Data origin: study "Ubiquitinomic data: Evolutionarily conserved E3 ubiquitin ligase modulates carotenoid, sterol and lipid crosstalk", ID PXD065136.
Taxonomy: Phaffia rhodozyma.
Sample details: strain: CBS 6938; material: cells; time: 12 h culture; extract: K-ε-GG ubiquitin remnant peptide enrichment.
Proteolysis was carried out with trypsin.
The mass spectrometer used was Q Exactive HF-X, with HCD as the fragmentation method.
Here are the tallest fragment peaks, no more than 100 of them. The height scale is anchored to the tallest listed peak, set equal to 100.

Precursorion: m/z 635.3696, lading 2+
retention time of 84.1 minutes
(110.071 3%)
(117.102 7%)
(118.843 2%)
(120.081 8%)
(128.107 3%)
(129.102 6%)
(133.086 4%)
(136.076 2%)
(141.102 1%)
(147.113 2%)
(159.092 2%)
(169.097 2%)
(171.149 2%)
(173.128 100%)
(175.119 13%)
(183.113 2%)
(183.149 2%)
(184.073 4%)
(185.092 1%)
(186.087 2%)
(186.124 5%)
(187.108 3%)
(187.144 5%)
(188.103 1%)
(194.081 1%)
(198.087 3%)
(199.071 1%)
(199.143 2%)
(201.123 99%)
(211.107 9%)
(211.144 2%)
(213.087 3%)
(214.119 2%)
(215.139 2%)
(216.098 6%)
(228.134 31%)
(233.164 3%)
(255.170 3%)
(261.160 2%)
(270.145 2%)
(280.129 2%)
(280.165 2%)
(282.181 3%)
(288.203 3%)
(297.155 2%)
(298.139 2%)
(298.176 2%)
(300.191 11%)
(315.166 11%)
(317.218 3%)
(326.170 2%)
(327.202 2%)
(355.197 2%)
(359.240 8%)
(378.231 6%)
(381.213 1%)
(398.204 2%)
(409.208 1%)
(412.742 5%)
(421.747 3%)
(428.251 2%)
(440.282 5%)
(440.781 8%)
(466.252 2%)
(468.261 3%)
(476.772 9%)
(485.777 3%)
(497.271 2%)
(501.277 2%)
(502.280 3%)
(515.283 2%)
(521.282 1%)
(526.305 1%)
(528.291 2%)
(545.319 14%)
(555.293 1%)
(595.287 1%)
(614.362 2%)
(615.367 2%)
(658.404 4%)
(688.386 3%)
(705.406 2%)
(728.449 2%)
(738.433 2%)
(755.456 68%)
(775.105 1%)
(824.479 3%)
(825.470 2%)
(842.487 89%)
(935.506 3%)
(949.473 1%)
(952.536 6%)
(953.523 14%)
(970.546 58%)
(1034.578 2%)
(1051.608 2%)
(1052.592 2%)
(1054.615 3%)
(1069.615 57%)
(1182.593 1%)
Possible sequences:
* TVVQSPIWALR	99%
Mods: none | Chemical formula: C59H96N16O15 | Explained intensity: 82% | Backbone bonds with an ion: 9 of 10 | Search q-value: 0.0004 | From protein: Ring finger protein (A0A0F7SJC1) | Protein positions: 389-399 | Species: Phaffia rhodozyma | Residues whose order the peaks leave open: T1-V2
Interpreted peaks: 159.092 (imm. W); 171.149 (VV-CO internal); 173.128 (a2); 175.119 (y1); 183.113 (b2-H2O); 183.149 (PI-CO internal); 185.092 (SP internal); 188.103 (QS-CO internal); 198.087 (QS-H2O internal); 199.143 (VV internal); 201.123 (b2); 211.144 (PI internal); 216.098 (QS internal); 228.134 (VQ internal); 280.165 (SPI-H2O internal); 282.181 (b3-H2O); 288.203 (y2); 297.155 (VQS-H2O internal); 298.176 (SPI internal); 300.191 (b3); 315.166 (VQS internal); 327.202 (VVQ internal); 359.240 (y3); 378.231 (y6++); 412.742 (y7-H2O++); 421.747 (y7++); 428.251 (b4); 468.261 (PIWA internal); 476.772 (y8-H2O++); 485.777 (y8++); 497.271 (b5-H2O); 515.283 (b5); 526.305 (y9-H2O++); 528.291 (y4-NH3); 545.319 (y4); 658.404 (y5); 738.433 (y6-NH3); 755.456 (y6); 824.479 (y7-H2O); 842.487 (y7); 952.536 (y8-H2O); 953.523 (y8-NH3); 970.546 (y8); 1051.608 (y9-H2O); 1052.592 (y9-NH3); 1069.615 (y9)